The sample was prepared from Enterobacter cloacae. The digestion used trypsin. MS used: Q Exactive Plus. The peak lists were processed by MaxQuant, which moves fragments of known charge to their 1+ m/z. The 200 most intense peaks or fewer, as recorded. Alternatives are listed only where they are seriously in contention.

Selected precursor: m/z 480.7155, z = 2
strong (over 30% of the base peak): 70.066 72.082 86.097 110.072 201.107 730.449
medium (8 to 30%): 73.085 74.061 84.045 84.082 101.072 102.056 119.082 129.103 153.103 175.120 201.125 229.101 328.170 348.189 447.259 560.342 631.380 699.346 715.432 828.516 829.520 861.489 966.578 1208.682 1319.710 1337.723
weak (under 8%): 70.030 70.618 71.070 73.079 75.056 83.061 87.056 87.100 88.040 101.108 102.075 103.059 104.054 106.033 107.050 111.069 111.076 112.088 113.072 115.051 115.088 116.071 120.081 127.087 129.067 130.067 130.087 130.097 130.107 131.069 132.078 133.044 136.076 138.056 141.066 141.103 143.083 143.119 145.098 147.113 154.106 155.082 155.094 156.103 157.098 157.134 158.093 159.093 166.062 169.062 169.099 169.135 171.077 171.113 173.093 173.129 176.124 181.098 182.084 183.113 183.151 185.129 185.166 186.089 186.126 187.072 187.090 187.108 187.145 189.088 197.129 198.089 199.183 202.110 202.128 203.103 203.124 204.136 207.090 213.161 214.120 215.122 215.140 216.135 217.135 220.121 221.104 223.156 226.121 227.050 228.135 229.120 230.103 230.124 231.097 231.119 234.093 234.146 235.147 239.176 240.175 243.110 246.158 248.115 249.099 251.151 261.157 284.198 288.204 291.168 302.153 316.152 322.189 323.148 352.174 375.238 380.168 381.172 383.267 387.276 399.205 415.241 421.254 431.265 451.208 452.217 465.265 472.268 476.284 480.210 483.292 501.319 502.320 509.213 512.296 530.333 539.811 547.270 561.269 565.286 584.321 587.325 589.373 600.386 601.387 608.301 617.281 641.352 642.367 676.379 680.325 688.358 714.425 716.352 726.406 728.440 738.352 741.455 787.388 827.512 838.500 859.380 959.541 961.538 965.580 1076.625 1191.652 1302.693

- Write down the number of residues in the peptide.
  The peptide has 7 residues.

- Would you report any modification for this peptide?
  Yes, it bears carbamidomethylation on C2.

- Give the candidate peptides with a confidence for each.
  1. TC[Carbamidomethyl]DYVFR (prob. 0.99)

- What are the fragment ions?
  y1 at 175.120 | y2 at 322.189 | y3 at 421.254 | y4 at 584.321 | y5 at 699.346 | y6 at 859.380 | y1-NH3 at 158.093 | a1 at 74.061 | a2 at 234.093 | imm. V at 72.082 | imm. D at 88.040 | imm. R-NH3 at 112.088 | imm. F at 120.081 | imm. C(cam) at 133.044 | imm. Y at 136.076 | imm. V iso1 at 73.085 | y1 iso1 at 176.124

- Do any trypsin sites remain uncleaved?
  None.

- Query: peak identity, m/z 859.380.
  m/z 859.380 represents y6, namely the last 6 residues (CDYVFR), charge 1+.

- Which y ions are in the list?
  y1, y2, y3, y4, y5 and y6.

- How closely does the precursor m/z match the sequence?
  The m/z calculates to 480.7158, so the error is -0.7 ppm.